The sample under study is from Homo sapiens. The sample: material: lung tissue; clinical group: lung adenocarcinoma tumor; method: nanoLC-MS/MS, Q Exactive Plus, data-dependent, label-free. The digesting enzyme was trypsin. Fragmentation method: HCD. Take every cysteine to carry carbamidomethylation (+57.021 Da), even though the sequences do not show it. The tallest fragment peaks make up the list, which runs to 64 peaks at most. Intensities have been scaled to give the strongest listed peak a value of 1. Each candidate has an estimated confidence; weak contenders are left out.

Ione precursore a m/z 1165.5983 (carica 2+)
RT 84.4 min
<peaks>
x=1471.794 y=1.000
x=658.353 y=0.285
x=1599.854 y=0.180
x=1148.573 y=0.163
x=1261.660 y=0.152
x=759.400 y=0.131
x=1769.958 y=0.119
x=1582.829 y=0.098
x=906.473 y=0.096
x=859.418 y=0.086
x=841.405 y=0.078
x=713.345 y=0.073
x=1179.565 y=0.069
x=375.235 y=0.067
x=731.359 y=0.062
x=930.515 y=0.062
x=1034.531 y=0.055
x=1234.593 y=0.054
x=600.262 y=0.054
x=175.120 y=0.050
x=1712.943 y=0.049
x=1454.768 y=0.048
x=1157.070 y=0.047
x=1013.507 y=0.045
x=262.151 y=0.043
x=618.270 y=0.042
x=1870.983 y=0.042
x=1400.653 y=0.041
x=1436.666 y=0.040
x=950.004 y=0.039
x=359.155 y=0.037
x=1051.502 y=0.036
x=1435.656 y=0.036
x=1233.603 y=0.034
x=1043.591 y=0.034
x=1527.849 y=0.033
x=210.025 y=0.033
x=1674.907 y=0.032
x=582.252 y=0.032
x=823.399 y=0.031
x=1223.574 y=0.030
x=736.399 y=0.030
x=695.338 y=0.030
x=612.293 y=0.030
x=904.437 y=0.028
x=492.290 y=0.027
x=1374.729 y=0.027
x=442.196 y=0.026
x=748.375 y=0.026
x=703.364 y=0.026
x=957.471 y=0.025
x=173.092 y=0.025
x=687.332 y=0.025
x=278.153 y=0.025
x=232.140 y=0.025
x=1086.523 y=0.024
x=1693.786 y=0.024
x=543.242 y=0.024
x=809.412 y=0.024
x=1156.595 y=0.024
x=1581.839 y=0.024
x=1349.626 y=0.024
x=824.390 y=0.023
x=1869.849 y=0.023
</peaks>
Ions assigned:
| m/z | ion |
|---|---|
| 175.120 | y1+ |
| 262.151 | y2+ |
| 375.235 | y3+ |
| 658.353 | y6+ |
| 759.400 | y7+ |
| 906.473 | y8+ |
| 1034.531 | y9+ |
| 1148.573 | y10+ |
| 1261.660 | y11+ |
| 1374.729 | y12+ |
| 1471.794 | y13+ |
| 736.399 | y13++ |
| 1599.854 | y14+ |
| 1712.943 | y15+ |
| 1769.958 | y16+ |
| 1870.983 | y17+ |
| 173.092 | b2+ |
| 359.155 | b4+ |
| 618.270 | b7+ |
| 731.359 | b8+ |
| 859.418 | b9+ |
| 1454.768 | y13-NH3+ |
| 1581.839 | y14-H2O+ |
| 1582.829 | y14-NH3+ |
| 442.196 | b5-H2O+ |
| 543.242 | b6-H2O+ |
| 600.262 | b7-H2O+ |
| 713.345 | b8-H2O+ |
| 841.405 | b9-H2O+ |
| 703.364 | a8+ |
| 1156.595 | p-H2O++ |
Ranking:
1. TAADTTGLQPILNQFTPAN[Deamidated]ISR | firm, 99%
Modified residues: deamidation on N19; Elemental formula: C101H164N28O35; Error: -4.0 ppm; Protein: Integrin alpha-V (ITGAV, P06756); Location: 597-618; Neutral mass: 2329.182 Da; Order not fixed by the main ion series: T1-A2, A3-D4, P17-N19